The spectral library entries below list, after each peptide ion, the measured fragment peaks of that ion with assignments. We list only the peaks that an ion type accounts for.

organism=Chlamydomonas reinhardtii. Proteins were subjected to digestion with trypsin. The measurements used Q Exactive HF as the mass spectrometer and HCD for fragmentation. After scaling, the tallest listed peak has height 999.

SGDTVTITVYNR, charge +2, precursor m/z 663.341
117.066   35 [a2]
136.076   56 [immonium Y]
145.061   160 [b2]
158.093   39 [y1-NH3]
173.128   91 [int(TV-CO)]
175.119   171 [y1]
183.113   69 [int(TV-H2O)]
187.144   33 [int(TI-CO)]
189.086   62 [int(DT-CO)]
197.128   46 [int(TI-H2O)]
199.071   51 [int(DT-H2O)]
201.123   104 [int(TV)]
215.139   36 [int(TI)]
217.082   134 [int(DT)]
256.092   69 [int(GDT-H2O)]
260.088   218 [b3]
272.135   56 [y2-NH3]
274.103   49 [int(GDT)]
278.114   46 [int(YN)]
289.161   49 [y2]
333.142   36 [a4]
343.124   424 [b4-H2O]
361.135   317 [b4]
432.209   56 [a5]
435.198   90 [y3-NH3]
442.193   127 [b5-H2O]
452.224   173 [y3]
460.205   55 [b5]
534.260   37 [y4-NH3]
543.241   53 [b6-H2O]
551.291   102 [y4]
561.250   34 [b6]
652.341   547 [y5]
765.427   306 [y6]
849.437   36 [y7-NH3]
866.472   999 [y7]
947.521   30 [y8-H2O]
965.535   233 [y8]
1066.578   65 [y9]
Est. probability: 0.99

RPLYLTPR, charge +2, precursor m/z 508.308
112.087   351 [immonium R-NH3]
136.076   188 [immonium Y]
157.109   574 [y1-H2O]
158.092   90 [y1-NH3]
171.114   46 [int(TP-CO)]
175.119   487 [y1]
183.149   117 [int(PL-CO)]
199.107   48 [int(TP)]
211.144   97 [int(PL)]
237.133   47 [b2-NH3]
255.145   609 [y2-NH3]
272.172   194 [y2]
313.686   43 [b5-NH3++]
356.191   64 [y3-NH3]
373.220   68 [y3]
374.210   63 [int(PLY)]
430.254   78 [y7++]
486.295   496 [y4]
491.288   59 [int(LYLT)]
499.302   398 [precursor-H2O++]
499.796   999 [precursor-NH3++]
530.309   56 [b4]
615.396   99 [a5]
643.397   134 [b5]
649.365   158 [y5]
716.446   104 [a6]
726.427   73 [b6-H2O]
727.414   71 [b6-NH3]
744.442   233 [b6]
762.445   105 [y6]
842.486   37 [y7-NH3]
859.508   574 [y7]
Est. probability: 0.99

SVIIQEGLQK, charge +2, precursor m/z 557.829
101.072   60 [immonium Q]
102.055   33 [immonium E]
129.102   70 [y1-H2O]
130.087   36 [y1-NH3]
143.118   17 [int(GL-CO)]
147.113   99 [y1]
159.113   999 [a2]
171.113   26 [int(GL)]
185.165   31 [int(VI-CO)]
187.072   15 [int(EG)]
187.108   687 [b2]
199.180   195 [int(II-CO)]
213.159   17 [int(VI)]
214.155   48 [int(IQ-CO)]
227.175   74 [int(II)]
240.098   27 [int(QE-H2O)]
242.149   68 [int(IQ)]
257.159   57 [y2-H2O]
258.109   40 [int(QE)]
258.145   89 [y2-NH3]
275.170   78 [y2]
282.181   56 [b3-H2O]
299.171   41 [int(GLQ)]
300.192   209 [b3]
315.130   21 [int(QEG)]
342.685   16 [y6-H2O++]
353.180   15 [int(IQE-H2O)]
355.236   28 [int(IIQ)]
371.193   16 [int(IQE)]
388.258   79 [y3]
445.278   128 [y4]
574.320   134 [y5]
684.367   69 [y6-H2O]
685.353   172 [y6-NH3]
702.378   168 [y6]
727.399   16 [b7]
815.461   259 [y7]
911.525   15 [y8-NH3]
928.545   173 [y8]
Est. probability: 0.99